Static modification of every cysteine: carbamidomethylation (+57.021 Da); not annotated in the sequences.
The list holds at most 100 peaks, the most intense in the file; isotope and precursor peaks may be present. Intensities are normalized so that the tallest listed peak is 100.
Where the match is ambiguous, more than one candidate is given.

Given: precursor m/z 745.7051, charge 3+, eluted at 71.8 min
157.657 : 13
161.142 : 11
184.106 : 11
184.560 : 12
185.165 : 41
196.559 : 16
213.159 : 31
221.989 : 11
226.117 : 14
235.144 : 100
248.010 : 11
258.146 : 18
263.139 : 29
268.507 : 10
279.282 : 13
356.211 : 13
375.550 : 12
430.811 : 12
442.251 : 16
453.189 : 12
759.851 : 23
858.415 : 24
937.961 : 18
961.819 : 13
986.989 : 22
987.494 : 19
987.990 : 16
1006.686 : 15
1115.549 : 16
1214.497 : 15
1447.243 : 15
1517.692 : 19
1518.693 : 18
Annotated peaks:
mz,ion
858.415,y7
1115.549,y9
1517.692,y13
986.989,y18 2+
263.139,b2
258.146,y2-NH3
235.144,a2
987.494,y18 2+ isotope
987.990,y18 2+ 2nd isotope
1518.693,y13 isotope
Rank 1: YVVGSVLSEGEEKPDEELQK 60% / something else 40%

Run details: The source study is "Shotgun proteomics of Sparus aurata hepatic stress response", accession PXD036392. The sample under study is from Sparus aurata. Sample conditions: material: liver; trial: overcrowding; time: 54 days. The sample was digested using trypsin. Instrument of acquisition: Q Exactive.